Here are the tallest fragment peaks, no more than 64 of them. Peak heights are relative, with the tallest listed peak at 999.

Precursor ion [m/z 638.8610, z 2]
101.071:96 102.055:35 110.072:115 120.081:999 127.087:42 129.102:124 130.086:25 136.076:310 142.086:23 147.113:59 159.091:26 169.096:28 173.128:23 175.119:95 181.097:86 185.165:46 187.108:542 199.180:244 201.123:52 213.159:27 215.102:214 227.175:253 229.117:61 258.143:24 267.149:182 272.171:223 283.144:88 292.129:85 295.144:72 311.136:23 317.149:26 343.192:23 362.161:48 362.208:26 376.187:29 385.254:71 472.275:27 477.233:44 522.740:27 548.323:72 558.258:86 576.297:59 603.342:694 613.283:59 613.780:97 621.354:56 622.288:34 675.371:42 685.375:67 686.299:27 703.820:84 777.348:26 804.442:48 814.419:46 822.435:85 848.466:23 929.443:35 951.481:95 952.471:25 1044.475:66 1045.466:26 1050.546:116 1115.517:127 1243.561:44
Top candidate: ILVEFVVDSQK (confidence 0.99)
Chemical formula: C59H97N13O18
Mass error: -0.0 ppm
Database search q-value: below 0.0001
Protein match: Outer kinetochore KNL1 complex subunit ZWINT (ZWINT, O95229)
Species: Homo sapiens
Order not shown by the fragments: S9-Q10
Peak identities: 101.071 (Q immonium); 102.055 (E immonium); 120.081 (F immonium); 129.102 (y1-H2O); 130.086 (y1-NH3); 147.113 (y1); 199.180 (a2); 227.175 (b2); 258.143 (y2-NH3); 362.208 (y3); 376.187 (int(VEF)); 477.233 (y4); 576.297 (y5); 675.371 (y6); 822.435 (y7); 951.481 (y8); 1050.546 (y9)
Probably co-isolated: DVFFYQADDEHYIPR, charge 3, m/z 638.96; its peaks: 175.119 (y1); 215.102 (b2); 272.171 (y2); 385.254 (y3); 548.323 (y4); 685.375 (y5); 814.419 (y6); 929.443 (y7); 1044.475 (y8); 1115.517 (y9)

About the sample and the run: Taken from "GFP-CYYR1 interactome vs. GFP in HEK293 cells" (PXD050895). Biological source: Homo sapiens. Conditions of this sample: strain: HEK293; material: cell lysate; extract: GFP-Trap affinity pull-down. The protease here was trypsin. Which instrument and fragmentation? Q Exactive HF-X and HCD.